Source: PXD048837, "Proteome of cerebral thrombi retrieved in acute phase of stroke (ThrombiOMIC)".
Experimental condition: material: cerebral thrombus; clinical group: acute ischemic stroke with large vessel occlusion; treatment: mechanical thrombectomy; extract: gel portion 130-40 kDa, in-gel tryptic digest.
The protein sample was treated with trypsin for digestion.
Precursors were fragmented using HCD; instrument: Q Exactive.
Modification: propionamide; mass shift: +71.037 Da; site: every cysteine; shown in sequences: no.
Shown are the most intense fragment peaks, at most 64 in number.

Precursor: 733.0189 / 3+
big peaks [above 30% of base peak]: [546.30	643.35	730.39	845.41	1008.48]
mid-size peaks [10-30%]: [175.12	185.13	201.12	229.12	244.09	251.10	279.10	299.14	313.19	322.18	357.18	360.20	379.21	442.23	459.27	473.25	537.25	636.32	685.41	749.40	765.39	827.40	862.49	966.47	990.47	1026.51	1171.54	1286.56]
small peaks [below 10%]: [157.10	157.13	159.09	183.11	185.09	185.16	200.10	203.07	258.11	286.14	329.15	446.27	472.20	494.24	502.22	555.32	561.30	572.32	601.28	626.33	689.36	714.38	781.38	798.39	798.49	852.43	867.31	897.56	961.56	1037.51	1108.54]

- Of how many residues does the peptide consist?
  It has 19 residues.

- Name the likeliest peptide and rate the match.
  * IAQELNELDYYDSPSVNAR	almost certain

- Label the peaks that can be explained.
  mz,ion
157.10,internal-SP-CO
157.13,a(2)
175.12,y(1)
185.09,internal-SP
185.13,b(2)
200.10,internal-AQ
201.12,internal-LD-CO
203.07,internal-DS
229.12,internal-LD
244.09,internal-NE
251.10,internal-DY-CO
258.11,internal-QE
279.10,internal-DY
313.19,b(3)
322.18,y(6)++
329.15,internal-AQE
357.18,internal-ELN
360.20,y(3)
442.23,b(4)
459.27,y(4)
472.20,internal-NELD
546.30,y(5)
555.32,b(5)
626.33,y(6)-NH3
643.35,y(6)
730.39,y(7)
781.38,b(7)-NH3
827.40,y(8)-H2O
845.41,y(8)
990.47,y(9)-H2O
1008.48,y(9)
1026.51,b(9)
1171.54,y(10)
1286.56,y(11)

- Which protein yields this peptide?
  Alpha-actinin-1 (ACTN1, P12814), residues 457 to 475.